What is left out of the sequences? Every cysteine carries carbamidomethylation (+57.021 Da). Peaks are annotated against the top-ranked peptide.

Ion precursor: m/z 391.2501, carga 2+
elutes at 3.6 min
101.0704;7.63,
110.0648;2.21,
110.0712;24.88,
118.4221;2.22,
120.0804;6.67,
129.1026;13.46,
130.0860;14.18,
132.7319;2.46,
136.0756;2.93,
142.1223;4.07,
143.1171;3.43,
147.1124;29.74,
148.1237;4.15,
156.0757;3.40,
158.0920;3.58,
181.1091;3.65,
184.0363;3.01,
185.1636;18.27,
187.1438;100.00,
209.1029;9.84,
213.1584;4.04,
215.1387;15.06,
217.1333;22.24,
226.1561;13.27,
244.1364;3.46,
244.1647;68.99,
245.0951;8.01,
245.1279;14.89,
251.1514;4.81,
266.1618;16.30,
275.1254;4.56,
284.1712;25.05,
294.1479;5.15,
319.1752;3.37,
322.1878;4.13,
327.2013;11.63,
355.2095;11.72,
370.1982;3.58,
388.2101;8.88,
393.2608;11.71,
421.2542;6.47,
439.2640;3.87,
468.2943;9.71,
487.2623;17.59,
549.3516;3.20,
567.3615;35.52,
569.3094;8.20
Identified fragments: 110.0712 imm. H; 129.1026 y1-18; 130.0860 y1-17; 147.1124 y1; 181.1091 internal AH-28; 185.1636 internal IV-28; 187.1438 a2; 209.1029 internal AH; 213.1584 internal IV; 215.1387 b2; 266.1618 y2-18; 284.1712 y2; 355.2095 y3; 421.2542 internal IVAH; 567.3615 y5
Proposed sequence: TIIVAHK
Match confidence: probable, 85%
Not ruled out: none close
Mods: none
Monoisotopic mass: 780.4858 Da
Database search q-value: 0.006
Measured neutral mass: 780.486 Da
Stretches of unproven order: T1-I2, I3-V4

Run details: The digestion used trypsin. The instrument was Orbitrap Fusion Lumos.